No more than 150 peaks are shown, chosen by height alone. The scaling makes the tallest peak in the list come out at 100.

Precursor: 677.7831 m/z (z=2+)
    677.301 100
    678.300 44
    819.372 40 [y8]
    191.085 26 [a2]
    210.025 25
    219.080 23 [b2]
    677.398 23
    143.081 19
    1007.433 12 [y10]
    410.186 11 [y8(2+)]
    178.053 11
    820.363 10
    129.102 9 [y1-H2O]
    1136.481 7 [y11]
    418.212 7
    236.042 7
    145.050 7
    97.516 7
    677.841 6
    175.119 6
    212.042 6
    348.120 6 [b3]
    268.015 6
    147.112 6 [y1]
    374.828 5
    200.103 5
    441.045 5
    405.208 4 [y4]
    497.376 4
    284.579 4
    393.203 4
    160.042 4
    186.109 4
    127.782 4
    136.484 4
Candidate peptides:
1. SMESTPMDASGNK (prob. 90%)
PTMs: none; Error: -1.8 ppm; Bond coverage: 5 of 12; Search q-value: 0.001; From protein: ATP-dependent 6-phosphofructokinase 7 (PFK7, Q9C5J7); Position in protein: 329-341; Neutral mass: 1353.552 Da; Residues whose order the peaks leave open: S1-M2, S4-T5, P6-A9, S10-N12

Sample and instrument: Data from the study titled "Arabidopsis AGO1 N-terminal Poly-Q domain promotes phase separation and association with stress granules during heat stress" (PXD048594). This sample is of Arabidopsis thaliana origin. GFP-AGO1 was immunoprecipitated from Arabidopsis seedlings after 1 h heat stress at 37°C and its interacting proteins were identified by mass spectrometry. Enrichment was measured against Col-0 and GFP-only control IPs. Experimental condition: material: seedlings, GFP immunoprecipitate. Cleavage enzyme: trypsin. Acquired on Q Exactive Plus.